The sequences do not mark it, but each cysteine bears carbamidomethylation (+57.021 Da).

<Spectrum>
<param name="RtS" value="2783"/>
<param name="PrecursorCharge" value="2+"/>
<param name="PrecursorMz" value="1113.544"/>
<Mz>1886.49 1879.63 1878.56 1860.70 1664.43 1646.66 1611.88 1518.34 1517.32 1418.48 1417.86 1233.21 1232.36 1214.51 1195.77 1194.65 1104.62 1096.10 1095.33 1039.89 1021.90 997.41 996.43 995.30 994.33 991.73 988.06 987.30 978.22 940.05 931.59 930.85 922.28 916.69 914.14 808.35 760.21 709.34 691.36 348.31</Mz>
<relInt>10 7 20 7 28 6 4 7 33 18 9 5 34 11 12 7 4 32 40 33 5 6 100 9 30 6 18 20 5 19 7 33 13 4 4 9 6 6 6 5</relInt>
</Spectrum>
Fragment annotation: 691.36 = y6-H2O, 709.34 = y6, 808.35 = y7, 914.14 = b8-NH3, 994.33 = y9, 995.30 = y9 iso1, 1104.62 = p-H2O²⁺, 1194.65 = y11, 1214.51 = b11-H2O, 1232.36 = b11, 1233.21 = b11 iso1, 1418.48 = b13, 1517.32 = b14, 1518.34 = b14 iso1, 1646.66 = b15-H2O, 1664.43 = b15, 1860.70 = b17-H2O, 1878.56 = b17, 1879.63 = b17 iso1, 1886.49 = y17
Top candidate: ILLCDNDSTSLGEVFTLLSE (90%)
Elemental formula: C96H156N22O36S
Bonds covered: 7 of 19
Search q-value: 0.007
Specificity: one end was not made by the enzyme

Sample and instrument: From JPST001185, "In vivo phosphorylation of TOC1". organism=Arabidopsis thaliana. The study maps in vivo phosphorylation sites of the Arabidopsis clock protein TOC1. A Myc-tagged N-terminal portion of TOC1, wild type or a mutant (S194A, S201A, T204A), was expressed in tobacco leaves, immunoprecipitated, separated by SDS-PAGE, and gel bands were analysed by mass spectrometry. Recorded for this sample: material: leaf; extract: anti-Myc immunoprecipitate, SDS-PAGE gel band. Protease used: trypsin. The fragmentation method was CID, and the measurements were made on LTQ Orbitrap. Expect fragment mass errors of up to 0.5 m/z.